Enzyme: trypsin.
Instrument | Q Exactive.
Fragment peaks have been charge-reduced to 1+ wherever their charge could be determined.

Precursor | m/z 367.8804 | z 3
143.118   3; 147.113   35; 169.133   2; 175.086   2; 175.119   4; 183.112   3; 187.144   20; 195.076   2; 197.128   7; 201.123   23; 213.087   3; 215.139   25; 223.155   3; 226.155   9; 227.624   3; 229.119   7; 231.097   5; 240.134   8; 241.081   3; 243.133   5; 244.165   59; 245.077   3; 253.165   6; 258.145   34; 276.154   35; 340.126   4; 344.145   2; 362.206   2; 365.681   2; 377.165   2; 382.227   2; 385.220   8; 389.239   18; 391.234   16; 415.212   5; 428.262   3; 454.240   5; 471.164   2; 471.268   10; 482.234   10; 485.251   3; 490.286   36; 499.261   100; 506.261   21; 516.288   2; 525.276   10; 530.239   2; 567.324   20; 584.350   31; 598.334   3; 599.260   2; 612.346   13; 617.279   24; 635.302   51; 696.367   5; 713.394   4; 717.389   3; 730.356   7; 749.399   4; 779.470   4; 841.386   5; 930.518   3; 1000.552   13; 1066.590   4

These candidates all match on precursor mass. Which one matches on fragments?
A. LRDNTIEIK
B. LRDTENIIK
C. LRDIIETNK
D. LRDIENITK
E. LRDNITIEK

The answer is E.

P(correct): 99%
Peak labels:
- 147.113: y1
- 253.165: b2-NH3
- 258.145: y2-H2O
- 276.154: y2
- 362.206: p-NH3(3+)
- 385.220: b3
- 389.239: y3
- 471.268: a4
- 482.234: b4-NH3
- 490.286: y4
- 499.261: b4
- 584.350: a5
- 612.346: b5
- 696.367: b6-NH3
- 713.394: b6